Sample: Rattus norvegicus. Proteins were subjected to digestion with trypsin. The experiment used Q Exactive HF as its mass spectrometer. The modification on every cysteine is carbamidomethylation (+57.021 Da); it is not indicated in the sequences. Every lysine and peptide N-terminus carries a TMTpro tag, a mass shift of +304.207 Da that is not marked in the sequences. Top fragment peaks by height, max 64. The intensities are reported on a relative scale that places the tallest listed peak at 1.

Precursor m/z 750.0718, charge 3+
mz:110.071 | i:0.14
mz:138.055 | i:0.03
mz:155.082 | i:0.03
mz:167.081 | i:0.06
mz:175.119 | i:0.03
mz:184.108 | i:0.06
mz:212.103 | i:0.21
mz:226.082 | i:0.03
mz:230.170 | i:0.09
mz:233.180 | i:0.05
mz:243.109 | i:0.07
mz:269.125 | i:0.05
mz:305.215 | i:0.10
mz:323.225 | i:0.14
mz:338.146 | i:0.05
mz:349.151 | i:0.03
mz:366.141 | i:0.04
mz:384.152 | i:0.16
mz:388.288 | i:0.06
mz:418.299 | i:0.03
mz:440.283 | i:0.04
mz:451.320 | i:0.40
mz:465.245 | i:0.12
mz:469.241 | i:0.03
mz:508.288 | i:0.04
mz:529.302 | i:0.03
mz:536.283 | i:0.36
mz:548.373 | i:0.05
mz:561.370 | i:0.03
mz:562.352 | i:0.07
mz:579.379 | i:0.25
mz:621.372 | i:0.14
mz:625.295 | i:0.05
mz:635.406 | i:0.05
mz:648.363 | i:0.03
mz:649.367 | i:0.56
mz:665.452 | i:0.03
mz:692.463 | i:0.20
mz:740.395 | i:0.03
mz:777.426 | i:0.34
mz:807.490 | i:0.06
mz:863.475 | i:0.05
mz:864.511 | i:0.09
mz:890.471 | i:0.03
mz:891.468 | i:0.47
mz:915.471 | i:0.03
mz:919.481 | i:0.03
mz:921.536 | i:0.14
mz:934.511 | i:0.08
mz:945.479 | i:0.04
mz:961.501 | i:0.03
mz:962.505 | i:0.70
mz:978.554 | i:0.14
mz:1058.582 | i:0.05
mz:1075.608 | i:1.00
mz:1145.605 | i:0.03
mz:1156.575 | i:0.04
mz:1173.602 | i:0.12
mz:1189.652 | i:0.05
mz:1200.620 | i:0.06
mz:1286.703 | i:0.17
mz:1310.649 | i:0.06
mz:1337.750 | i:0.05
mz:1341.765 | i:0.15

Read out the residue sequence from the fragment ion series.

Converting the precursor at m/z 750.0718 (3+) to neutral mass gives 2247.194 Da.

y-ion series, C-terminus onward, starting at 19.018 (water plus a proton):
y1 451.320: +432.302 = K(+304.21)
y2 579.379: +128.059 = Q
y3 692.463: +113.084 = L/I
y4 807.490: +115.027 = D
y5 864.511: +57.021 = G
y6 921.536: +57.025 = G
y7 978.554: +57.018 = G
y8 1075.608: +97.054 = P
y9 1189.652: +114.044 = N
y10 1286.703: +97.051 = P
From the last y ion to the intact peptide (MH+): 961.50 = residues not identified by this step

b ions: N-terminus first, starting mass one proton (1.007):
b1 465.245: +464.238 = C(+57.02) with the terminal +304.21
b2 536.283: +71.038 = A
b3 649.367: +113.084 = L/I
b4 777.426: +128.059 = Q
b5 891.468: +114.042 = N
b6 962.505: +71.037 = A
b8 1173.602: +211.097 = possibly N + P (order not shown)

Assigned peptide CAIQNAPNPGGGDLQK, theoretical mass 2247.193 Da. The mass differences alone cannot distinguish L from I.

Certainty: high, 99%
Assigned peaks: y8 at 1075.61, b6 at 962.51, b3 at 649.37, b5 at 891.47, y1 at 451.32, b2 at 536.28, b4 at 777.43, y2 at 579.38, int. PN at 212.10, y3 at 692.46, y10 at 1286.70, int. PGGGD at 384.15, y6 at 921.54, a3 at 621.37, y7 at 978.55, b8 at 1173.60, b1 at 465.25, whole tag at 305.22, y5 at 864.51, a6 at 934.51, y2-NH3 at 562.35, int. QN at 243.11, y4 at 807.49, int. PN-CO at 184.11, b10-NH3 at 1310.65, y9 at 1189.65, a5 at 863.48, int. NPG at 269.13, y8-NH3 at 1058.58, b8-NH3 at 1156.58, b6-NH3 at 945.48, a2 at 508.29, y8-H2O 2+ at 529.30, int. PG at 155.08, a8 at 1145.61, y2-H2O at 561.37